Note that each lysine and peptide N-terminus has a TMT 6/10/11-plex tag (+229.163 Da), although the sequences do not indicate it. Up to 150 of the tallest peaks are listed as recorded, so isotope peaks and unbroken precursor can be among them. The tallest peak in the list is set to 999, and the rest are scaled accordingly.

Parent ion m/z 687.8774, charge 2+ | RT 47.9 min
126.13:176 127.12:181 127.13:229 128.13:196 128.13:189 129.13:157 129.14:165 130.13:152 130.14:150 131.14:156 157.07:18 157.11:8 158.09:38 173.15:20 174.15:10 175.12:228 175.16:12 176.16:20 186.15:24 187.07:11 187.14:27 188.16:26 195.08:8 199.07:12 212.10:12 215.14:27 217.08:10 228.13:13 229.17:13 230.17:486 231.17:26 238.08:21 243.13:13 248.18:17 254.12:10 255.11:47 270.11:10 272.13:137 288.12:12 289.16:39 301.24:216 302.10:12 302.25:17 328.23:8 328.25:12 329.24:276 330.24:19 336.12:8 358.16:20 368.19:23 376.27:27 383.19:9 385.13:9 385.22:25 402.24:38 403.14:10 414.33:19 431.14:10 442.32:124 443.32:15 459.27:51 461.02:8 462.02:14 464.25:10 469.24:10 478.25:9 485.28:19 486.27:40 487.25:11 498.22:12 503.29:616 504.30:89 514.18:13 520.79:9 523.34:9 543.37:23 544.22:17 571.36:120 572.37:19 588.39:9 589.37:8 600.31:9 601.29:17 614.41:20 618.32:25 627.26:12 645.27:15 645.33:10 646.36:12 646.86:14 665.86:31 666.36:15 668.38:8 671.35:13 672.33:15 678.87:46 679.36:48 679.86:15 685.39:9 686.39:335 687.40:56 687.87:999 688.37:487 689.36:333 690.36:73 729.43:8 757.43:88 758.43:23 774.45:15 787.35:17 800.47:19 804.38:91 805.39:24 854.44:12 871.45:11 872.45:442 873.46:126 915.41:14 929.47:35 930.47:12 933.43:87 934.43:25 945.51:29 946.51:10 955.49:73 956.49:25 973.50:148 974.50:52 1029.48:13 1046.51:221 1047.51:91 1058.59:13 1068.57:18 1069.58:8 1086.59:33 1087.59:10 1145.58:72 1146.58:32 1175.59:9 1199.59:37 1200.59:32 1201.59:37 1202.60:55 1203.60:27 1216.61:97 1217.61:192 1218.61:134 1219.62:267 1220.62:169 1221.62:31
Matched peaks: [(175.12, "y1"), (289.16, "y2"), (402.24, "y3"), (503.29, "y4"), (618.32, "y5"), (804.38, "y7"), (933.43, "y8"), (1046.51, "y9"), (329.24, "b1"), (442.32, "b2"), (571.36, "b3"), (757.43, "b5"), (872.45, "b6"), (973.50, "b7"), (1086.59, "b8"), (157.11, "y1-H2O"), (158.09, "y1-NH3"), (272.13, "y2-NH3"), (385.22, "y3-NH3"), (485.28, "y4-H2O"), (486.27, "y4-NH3"), (600.31, "y5-H2O"), (601.29, "y5-NH3"), (671.35, "y6-H2O"), (672.33, "y6-NH3"), (787.35, "y7-NH3"), (915.41, "y8-H2O"), (1029.48, "y9-NH3"), (668.38, "b4-H2O"), (854.44, "b6-H2O"), (955.49, "b7-H2O"), (1068.57, "b8-H2O"), (301.24, "a1"), (414.33, "a2"), (543.37, "a3"), (729.43, "a5"), (945.51, "a7"), (1058.59, "a8"), (678.87, "p-H2O²⁺"), (679.36, "p-NH3²⁺"), (687.87, "p²⁺"), (187.07, "int(DA)"), (187.14, "int(TL-CO)"), (199.07, "int(DT-H2O)"), (215.14, "int(TL)"), (217.08, "int(DT)"), (228.13, "int(LN)"), (243.13, "int(LE)"), (270.11, "int(ADT-H2O)"), (288.12, "int(ADT)"), (302.10, "int(DAD)"), (358.16, "int(LED)"), (403.14, "int(DADT)"), (431.14, "int(EDAD)"), (230.17, "whole tag"), (126.13, "tag reporter"), (127.12, "tag reporter"), (127.13, "tag reporter"), (128.13, "tag reporter"), (128.13, "tag reporter"), (129.13, "tag reporter"), (129.14, "tag reporter"), (130.13, "tag reporter"), (130.14, "tag reporter"), (131.14, "tag reporter"), (231.17, "whole tag 13C"), (302.25, "a1 13C"), (330.24, "b1 13C"), (443.32, "b2 13C"), (504.30, "y4 13C"), (572.37, "b3 13C"), (679.86, "p-NH3²⁺ 13C"), (688.37, "p²⁺ 13C"), (758.43, "b5 13C"), (805.39, "y7 13C"), (873.46, "b6 13C"), (934.43, "y8 13C"), (946.51, "a7 13C"), (956.49, "b7-H2O 13C"), (974.50, "b7 13C"), (1047.51, "y9 13C"), (1069.58, "b8-H2O 13C"), (1087.59, "b8 13C")]
Candidates, best first:
- VLEDADTLNR, probability 90%
Modified residues: only the fixed ones
Formula: C55[13C]4H100N15[15N]O21
Calculated monoisotopic mass: 1373.7353 Da
Mass error: +3.6 ppm
Cleavages seen: 8 of 9
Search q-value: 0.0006
Precursor neutral mass: 1373.740 Da
Residues whose order the peaks leave open: D4-A5

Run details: Origin (species): Drosophila melanogaster. Sample conditions: run type: fraction series; strain: w1118; material: thorax (skeletal muscle), male; mixed conditions: age 1 week and 8 weeks; fraction: 4. Peptides were generated by digestion with trypsin. Note that the data were acquired on Orbitrap Fusion with HCD fragmentation.